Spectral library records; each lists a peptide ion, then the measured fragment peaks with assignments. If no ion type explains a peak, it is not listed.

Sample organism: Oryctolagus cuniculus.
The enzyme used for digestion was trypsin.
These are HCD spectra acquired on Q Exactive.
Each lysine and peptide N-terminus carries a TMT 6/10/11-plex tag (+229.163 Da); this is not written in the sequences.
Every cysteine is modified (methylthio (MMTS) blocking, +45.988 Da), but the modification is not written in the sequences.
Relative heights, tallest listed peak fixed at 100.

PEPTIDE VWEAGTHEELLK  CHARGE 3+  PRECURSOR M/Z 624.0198
110.072 100 immonium H
230.170 30 tag ion
329.238 11 b(1)
376.275 22 y(1)
489.358 18 y(2)
570.285 8 b(8)++
602.442 12 y(3)
644.358 6 b(3)
691.347 6 b(10)++
731.485 15 y(4)
772.416 9 b(5)
860.527 7 y(5)
873.469 7 b(6)
Assignment confidence: 99%

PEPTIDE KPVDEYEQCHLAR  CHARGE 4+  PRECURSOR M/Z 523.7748
101.071 20 immonium Q
102.055 40 immonium E
110.072 81 immonium H
136.076 92 immonium Y
158.093 9 y(1)-NH3
175.119 34 y(1)
223.156 8 internal-HL-CO
229.129 7 y(2)-NH3
230.170 37 tag ion
246.156 25 y(2)
248.653 13 y(4)++
251.150 11 internal-HL
287.063 12 internal-CH
294.217 20 b(1)++
312.155 6 internal-PVD
359.240 36 y(3)
378.668 6 y(6)-NH3++
392.278 12 b(3)++
449.792 100 b(4)++
496.299 22 y(4)
514.313 88 b(5)++
587.426 12 b(1)
595.844 21 b(6)++
645.295 23 y(5)
660.366 18 b(7)++
724.396 7 b(8)++
756.327 9 y(6)-NH3
773.354 12 y(6)
902.398 7 y(7)
Assignment confidence: 99%